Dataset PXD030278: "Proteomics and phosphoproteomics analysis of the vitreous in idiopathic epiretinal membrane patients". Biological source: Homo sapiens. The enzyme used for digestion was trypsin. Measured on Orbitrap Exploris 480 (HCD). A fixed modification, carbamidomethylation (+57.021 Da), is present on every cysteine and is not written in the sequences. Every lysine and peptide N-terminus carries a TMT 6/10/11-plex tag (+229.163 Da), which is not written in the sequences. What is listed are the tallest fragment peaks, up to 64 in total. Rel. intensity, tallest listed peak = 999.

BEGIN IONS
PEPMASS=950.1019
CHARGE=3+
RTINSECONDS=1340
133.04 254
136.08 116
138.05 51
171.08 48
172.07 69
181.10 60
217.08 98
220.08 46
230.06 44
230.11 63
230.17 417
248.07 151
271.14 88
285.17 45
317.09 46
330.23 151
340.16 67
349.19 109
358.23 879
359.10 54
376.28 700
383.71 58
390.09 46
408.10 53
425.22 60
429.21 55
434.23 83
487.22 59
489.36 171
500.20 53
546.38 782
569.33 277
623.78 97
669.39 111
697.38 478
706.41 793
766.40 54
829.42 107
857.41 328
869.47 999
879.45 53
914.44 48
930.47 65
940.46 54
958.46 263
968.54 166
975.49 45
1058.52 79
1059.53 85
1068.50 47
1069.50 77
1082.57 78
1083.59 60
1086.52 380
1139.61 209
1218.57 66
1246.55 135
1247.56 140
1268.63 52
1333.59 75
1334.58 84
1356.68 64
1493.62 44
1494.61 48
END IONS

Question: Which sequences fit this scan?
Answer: QPNQCTQCSCSEGNVYCGLK [very high, 99%]

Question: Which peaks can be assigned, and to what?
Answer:
376.28 y1+ +K
489.36 y2+ +L
546.38 y3+ +G
706.41 y4+ +C
869.47 y5+ +Y
968.54 y6+ +V
1139.61 y8+ +GN
358.23 b1+ +Q
569.33 b3+ +PN
697.38 b4+ +Q
857.41 b5+ +C
958.46 b6+ +T
1086.52 b7+ +Q
1246.55 b8+ +C
1333.59 b9+ +S
1493.62 b10+ +C
940.46 b6-H2O+
1068.50 b7-H2O+
1069.50 b7-NH3+
330.23 a1+
669.39 a4+
829.42 a5+
930.47 a6+
1058.52 a7+
172.07 int. GN
217.08 int. SE
220.08 int. CS-CO
230.06 int. CS-H2O
230.11 int. TQ
248.07 int. CS
271.14 int. GNV
340.16 int. PNQ
390.09 int. CSC-H2O
408.10 int. CSC
133.04 imm C(cam)
136.08 imm Y
230.17 whole tag
1059.53 a7+ isotope
1247.56 b8+ isotope
1334.58 b9+ isotope
1494.61 b10+ isotope

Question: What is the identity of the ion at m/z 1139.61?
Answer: m/z 1139.61 represents y8+, namely the last 8 residues (GNVYCGLK), charge 1+.